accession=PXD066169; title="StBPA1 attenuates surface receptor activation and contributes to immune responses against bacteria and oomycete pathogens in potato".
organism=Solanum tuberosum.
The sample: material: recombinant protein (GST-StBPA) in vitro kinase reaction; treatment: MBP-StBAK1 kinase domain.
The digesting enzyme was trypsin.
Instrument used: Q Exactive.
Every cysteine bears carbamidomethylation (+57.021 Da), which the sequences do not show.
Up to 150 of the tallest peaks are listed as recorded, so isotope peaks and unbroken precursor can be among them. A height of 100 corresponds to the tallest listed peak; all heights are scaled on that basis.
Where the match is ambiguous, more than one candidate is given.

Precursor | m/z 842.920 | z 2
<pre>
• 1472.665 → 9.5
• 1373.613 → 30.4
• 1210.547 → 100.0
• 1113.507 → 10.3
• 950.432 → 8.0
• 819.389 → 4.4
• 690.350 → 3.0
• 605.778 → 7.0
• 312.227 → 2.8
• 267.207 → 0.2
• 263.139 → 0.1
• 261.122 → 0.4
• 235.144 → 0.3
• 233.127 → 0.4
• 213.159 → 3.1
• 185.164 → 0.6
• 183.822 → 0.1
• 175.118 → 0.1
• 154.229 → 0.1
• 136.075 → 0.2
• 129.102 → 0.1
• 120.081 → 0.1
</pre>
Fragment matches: 175.118 y(1)+ +R, 690.350 y(7)+, 819.389 y(8)+ +E, 950.432 y(9)+ +M, 1210.547 y(11)+ +PY, 605.778 y(11)++, 1373.613 y(12)+ +Y, 213.159 b(2)+ +VL, 312.227 b(3)+ +V, 185.164 a(2)+, 233.127 int. YP-CO, 235.144 int. VY-CO, 261.122 int. YP, 263.139 int. VY, 136.075 Imm-Y
Possible sequences:
1. VLVYPYMENGSVASR (prob. 0.99)
Chemical formula: C75H117N19O23S; Calculated monoisotopic mass: 1683.8290 Da; Bonds covered: 7 of 14; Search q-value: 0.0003; Measured neutral mass: 1683.825 Da